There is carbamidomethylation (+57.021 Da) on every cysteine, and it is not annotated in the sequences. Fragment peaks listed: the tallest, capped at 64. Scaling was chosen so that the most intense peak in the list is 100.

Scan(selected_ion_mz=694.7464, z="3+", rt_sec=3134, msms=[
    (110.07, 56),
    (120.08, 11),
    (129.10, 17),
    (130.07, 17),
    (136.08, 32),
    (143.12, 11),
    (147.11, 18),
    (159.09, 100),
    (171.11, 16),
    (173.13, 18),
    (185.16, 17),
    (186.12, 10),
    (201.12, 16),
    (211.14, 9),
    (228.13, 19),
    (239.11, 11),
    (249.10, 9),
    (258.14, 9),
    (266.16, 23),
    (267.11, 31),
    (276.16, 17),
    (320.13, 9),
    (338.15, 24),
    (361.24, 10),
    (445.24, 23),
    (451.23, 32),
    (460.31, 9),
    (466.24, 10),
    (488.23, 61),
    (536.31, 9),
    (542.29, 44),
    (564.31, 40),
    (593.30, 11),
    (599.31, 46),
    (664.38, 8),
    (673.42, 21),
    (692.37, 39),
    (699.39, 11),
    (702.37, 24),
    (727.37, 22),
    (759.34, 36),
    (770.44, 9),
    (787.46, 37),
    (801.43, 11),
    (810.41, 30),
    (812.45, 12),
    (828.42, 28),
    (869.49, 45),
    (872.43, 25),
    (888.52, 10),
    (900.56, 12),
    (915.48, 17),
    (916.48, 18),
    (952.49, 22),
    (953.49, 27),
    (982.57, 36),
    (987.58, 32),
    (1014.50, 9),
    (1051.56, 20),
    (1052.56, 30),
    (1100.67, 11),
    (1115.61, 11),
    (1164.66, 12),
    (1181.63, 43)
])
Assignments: 147.11 y1+ +K, 361.24 y3+ +TI, 460.31 y4+ +V, 673.42 y7+ +GGV, 787.46 y8+ +N, 900.56 y9+ +L, 987.58 y10+ +S, 1100.67 y11+ +I, 171.11 b2+ +VA, 228.13 b3+ +G, 869.49 b9+, 982.57 b10+ +I, 129.10 y1-H2O+, 770.44 y8-NH3+, 143.12 a2+
ID: VAGMAKPTLIISLNGGVVTIK, very strong, 99%
Theoretical neutral mass: 2081.2282 Da | Precursor mass error: -5.2 ppm | Share of listed intensity explained: 21% | Protein: Fatty acid-binding protein, adipocyte (FABP4, P48035) | Protein positions: 33-53 | Order not shown by the fragments: V1-A2, M4-L9, G15-V17, T19-I20

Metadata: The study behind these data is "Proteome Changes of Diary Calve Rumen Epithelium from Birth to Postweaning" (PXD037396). The sample was sourced from Bos taurus. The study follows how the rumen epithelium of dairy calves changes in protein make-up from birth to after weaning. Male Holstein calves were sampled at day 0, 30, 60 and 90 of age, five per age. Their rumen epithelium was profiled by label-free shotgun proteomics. Conditions of this sample: strain: Holstein; material: rumen epithelium. The digestion used trypsin. The measurements used Q Exactive HF as the mass spectrometer and HCD for fragmentation.